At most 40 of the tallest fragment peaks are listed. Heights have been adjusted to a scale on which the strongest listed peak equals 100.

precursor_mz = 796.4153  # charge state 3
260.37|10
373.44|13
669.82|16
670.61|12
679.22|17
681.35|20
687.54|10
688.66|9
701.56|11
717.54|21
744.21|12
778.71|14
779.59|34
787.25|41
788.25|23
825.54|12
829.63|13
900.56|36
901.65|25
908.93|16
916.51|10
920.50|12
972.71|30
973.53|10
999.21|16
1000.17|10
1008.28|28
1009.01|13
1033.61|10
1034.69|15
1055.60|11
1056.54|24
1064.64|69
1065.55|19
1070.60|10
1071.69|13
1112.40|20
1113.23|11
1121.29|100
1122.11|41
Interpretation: LVFTHQVSVDETMAQQEAIIK
Conf.: confident, 99%
Chemical formula: C105H171N27O34S
Calculated monoisotopic mass: 2386.2202 Da
Precursor mass error: +1.6 ppm
Neutral mass: 2386.224 Da
Residues the ladder does not order: L1-V7, S8-T12, Q16-E17
Annotated peaks: {"260.37": "y2", "373.44": "y3", "679.22": "b12^2", "701.56": "y6", "825.54": "b7", "829.63": "y7", "900.56": "y8", "901.65": "y8 13C", "972.71": "b17^2", "999.21": "b18-H2O^2", "1008.28": "b18^2", "1055.60": "b19-H2O^2", "1064.64": "b19^2", "1112.40": "b20-H2O^2", "1121.29": "b20^2"}

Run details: Species listed for the study: Bathymodiolus thermophilus and Bathymodiolus azoricus. Peptides were generated by digestion with trypsin. MS2 resolution: low (0.5 m/z tolerance).